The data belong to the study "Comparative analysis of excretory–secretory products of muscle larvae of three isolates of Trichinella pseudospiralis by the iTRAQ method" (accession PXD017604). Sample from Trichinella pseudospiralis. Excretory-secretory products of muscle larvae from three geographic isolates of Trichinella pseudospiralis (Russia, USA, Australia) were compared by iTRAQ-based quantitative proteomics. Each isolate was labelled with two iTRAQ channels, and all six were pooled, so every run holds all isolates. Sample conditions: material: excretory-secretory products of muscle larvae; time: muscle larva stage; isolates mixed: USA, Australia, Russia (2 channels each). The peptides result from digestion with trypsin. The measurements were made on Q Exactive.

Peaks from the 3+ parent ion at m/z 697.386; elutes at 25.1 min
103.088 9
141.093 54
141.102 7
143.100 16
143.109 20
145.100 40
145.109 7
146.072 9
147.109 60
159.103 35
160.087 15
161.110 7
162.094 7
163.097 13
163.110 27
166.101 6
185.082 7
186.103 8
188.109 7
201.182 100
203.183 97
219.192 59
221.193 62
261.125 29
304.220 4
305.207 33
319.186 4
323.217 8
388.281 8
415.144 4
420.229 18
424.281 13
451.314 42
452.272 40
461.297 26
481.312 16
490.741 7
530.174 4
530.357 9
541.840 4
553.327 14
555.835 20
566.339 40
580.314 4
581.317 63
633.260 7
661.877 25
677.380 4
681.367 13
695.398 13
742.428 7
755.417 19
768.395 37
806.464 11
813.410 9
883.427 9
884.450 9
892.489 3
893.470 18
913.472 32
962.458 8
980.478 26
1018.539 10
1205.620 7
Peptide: [+304.2054]-FEPK[+304.2054]PN[+0.9840]SN[+0.9840]DK[+304.2054] (0.99)
From protein: Chymotrypsin-like elastase family member 1 (CELA1, A0A0V1G1I2); Residues: 743-752; Species: Trichinella pseudospiralis; Order taken from the database: P3-K4
Fragment ions: int. PN[+0.9840]SN[+0.9840] at 415.14, a1 at 424.28, y1 at 451.31, b1 at 452.27, y6++ at 490.74, a2 at 553.33, b4++ at 555.84, y2 at 566.34, b2 at 581.32, b6++ at 661.88, y3 at 681.37, int. PK[+304.2054]PN[+0.9840] at 742.43, y8++ at 755.42, y4 at 768.40, y5 at 883.43, y6-H2O at 962.46, y6 at 980.48